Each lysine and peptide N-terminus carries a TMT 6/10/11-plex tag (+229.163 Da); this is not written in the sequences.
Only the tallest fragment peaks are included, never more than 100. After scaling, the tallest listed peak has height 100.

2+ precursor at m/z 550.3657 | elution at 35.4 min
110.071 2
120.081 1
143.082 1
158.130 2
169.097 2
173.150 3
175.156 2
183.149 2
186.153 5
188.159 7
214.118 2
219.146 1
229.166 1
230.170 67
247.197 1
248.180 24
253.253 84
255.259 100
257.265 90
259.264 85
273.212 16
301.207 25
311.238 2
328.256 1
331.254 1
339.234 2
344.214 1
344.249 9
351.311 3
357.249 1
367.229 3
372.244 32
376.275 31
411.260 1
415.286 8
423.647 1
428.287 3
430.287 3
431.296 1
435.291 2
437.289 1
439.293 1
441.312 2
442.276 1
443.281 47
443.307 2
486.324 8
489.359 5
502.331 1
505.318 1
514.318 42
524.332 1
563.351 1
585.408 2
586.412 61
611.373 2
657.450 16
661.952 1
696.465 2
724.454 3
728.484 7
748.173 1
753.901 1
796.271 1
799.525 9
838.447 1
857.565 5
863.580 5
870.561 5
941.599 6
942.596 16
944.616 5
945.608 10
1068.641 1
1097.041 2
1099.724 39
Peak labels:
376.275,y1
489.359,y2
586.412,y3
657.450,y4
728.484,y5
799.525,y6
301.207,b1
372.244,b2
443.281,b3
514.318,b4
611.373,b5
724.454,b6
273.212,a1
344.249,a2
415.286,a3
486.324,a4
696.465,a6
1099.724,precursor
214.118,int AAA
230.170,tag ion
Best hit: AAAAPLK
Confidence: 99%
Matched intensity: 46%
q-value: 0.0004
Organism: Pisum sativum
Stretches of unproven order: none

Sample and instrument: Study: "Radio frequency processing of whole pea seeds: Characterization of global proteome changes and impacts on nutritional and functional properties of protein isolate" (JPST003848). The biological source of the sample is Lathyrus oleraceus subsp. oleraceus. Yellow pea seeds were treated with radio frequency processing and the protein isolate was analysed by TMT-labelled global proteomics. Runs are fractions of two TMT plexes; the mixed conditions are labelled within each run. Experimental condition: material: seed protein isolate. Protein cleavage by trypsin. Spectrometer: Q Exactive.